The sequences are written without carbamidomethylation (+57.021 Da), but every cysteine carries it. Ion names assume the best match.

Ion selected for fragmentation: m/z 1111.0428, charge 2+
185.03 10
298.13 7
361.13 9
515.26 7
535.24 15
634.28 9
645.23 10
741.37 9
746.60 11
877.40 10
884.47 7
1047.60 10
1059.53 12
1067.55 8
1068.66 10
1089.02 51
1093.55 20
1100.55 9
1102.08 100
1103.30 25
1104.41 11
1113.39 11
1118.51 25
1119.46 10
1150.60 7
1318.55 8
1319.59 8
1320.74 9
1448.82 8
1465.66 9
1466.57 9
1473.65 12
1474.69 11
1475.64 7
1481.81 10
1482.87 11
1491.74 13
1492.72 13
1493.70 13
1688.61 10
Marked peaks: nothing assigned
Best candidate: not identified

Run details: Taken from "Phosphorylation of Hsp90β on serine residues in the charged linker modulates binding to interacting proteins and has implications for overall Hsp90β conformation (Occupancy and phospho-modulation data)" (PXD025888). The sample is from Homo sapiens. Measurements were performed with Orbitrap Fusion as the instrument. Fragment masses are of low resolution, good to about 0.5 m/z.